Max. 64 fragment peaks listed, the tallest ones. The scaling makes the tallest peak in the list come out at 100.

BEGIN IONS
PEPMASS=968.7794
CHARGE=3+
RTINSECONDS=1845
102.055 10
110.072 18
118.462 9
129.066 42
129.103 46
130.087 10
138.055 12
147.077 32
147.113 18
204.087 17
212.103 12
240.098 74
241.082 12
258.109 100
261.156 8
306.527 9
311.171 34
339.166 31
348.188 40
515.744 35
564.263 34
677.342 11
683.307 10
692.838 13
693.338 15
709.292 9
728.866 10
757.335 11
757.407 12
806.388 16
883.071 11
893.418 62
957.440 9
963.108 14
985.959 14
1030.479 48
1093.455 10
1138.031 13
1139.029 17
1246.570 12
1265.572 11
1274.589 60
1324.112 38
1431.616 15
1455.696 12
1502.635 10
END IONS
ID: EQVGSEGTFQRDDAPASVHSEITDSNK
Match confidence: near certain
Alternatives: none in contention
Mods: none; Error: -0.2 ppm; Matched intensity: 73%; Bonds covered: 13 of 26; Organism: Homo sapiens; Observed mass: 2903.316 Da; Stretches of unproven order: E1-Q2, G4-E6, G7-D13, P15-V18, T23-D24
Peak annotations: 102.055 = a1, 110.072 = immonium H, 129.103 = y1-H2O, 130.087 = y1-NH3, 147.113 = y1, 240.098 = b2-H2O, 241.082 = b2-NH3, 258.109 = b2, 261.156 = y2, 339.166 = b3-H2O, 348.188 = y3, 515.744 = y9 2+, 564.263 = y5, 677.342 = y6, 692.838 = y13 2+, 693.338 = y13 2+ iso1, 806.388 = y7, 893.418 = y8, 963.108 = prec-NH3 3+, 1030.479 = y9, 1138.031 = y21 2+, 1265.572 = y24-H2O 2+, 1274.589 = y24 2+, 1324.112 = y25 2+, 1431.616 = b13-H2O, 1455.696 = y14, 1502.635 = b14-H2O

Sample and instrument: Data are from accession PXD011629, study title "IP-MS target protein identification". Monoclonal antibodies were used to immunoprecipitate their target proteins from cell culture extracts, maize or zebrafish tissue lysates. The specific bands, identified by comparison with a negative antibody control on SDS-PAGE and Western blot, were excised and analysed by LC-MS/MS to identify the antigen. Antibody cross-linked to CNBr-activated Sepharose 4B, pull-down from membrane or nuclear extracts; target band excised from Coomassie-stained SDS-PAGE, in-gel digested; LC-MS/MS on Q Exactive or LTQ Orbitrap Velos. Recorded for this sample: material: SDS-PAGE gel band of immunoprecipitate; treatment: immunoprecipitation with monoclonal antibody; extract: antibody pull-down, in-gel digest. Protein cleavage by trypsin. Acquired with HCD fragmentation.